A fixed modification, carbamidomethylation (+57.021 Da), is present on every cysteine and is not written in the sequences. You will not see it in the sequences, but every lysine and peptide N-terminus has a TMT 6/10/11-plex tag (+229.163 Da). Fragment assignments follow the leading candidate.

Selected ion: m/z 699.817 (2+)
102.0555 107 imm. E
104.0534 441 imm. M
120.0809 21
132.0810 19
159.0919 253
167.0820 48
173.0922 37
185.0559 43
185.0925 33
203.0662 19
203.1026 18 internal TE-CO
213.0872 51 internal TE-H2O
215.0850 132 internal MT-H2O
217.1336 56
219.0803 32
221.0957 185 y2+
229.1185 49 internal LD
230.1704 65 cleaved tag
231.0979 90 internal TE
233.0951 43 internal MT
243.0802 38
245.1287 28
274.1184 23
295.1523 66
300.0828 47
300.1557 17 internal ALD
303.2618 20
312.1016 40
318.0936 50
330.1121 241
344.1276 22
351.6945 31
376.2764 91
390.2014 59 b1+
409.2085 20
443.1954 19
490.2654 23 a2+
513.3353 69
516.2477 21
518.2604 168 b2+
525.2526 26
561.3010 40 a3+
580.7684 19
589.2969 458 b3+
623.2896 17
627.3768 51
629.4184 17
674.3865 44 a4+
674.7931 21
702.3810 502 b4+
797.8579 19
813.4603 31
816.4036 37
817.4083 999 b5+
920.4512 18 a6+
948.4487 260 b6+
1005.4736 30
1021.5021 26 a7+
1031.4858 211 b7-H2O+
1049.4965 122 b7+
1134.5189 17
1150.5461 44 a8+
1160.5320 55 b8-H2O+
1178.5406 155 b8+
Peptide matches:
  CQALDMTEMA (near certain)
Modifications: only the fixed ones; Calculated mass: 1397.6192 Da; Bond coverage: 8 of 9; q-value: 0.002; Protein match: Kininogen-1 (Kng1, O08677); Protein positions: 369-378; Protein's organism: Mus musculus; Precursor neutral mass: 1397.619 Da

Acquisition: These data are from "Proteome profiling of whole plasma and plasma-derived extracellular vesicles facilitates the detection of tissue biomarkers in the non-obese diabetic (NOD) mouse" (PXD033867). The sample was obtained from Mus musculus. Recorded for this sample: strain: NOD; fraction: HiRIEF fraction 02. Proteolysis: trypsin. Instrument = Q Exactive HF; fragmentation = HCD.